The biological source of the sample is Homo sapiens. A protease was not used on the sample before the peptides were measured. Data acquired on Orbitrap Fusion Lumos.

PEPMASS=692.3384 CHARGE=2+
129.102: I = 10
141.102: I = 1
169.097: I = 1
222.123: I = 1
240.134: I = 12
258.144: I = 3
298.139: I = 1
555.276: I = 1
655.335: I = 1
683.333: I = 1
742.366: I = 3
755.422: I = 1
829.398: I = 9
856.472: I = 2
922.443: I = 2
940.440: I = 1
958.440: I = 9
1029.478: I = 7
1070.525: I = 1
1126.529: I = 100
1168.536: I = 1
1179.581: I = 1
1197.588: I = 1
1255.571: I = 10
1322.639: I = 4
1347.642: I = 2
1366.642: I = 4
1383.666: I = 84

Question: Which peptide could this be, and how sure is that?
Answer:
1. KEPAESSFRFW - near certain

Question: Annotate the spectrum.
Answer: y4 at 655.34 | y5 at 742.37 | y6 at 829.40 | y7 at 958.44 | y8 at 1029.48 | y9 at 1126.53 | y10 at 1255.57 | b2 at 258.14 | b5 at 555.28 | b10 at 1179.58 | b2-H2O at 240.13 | precursor-H2O²⁺ at 683.33 | precursor at 1383.67 | int(PA-CO) at 141.10 | int(PA) at 169.10 | int(EPA) at 298.14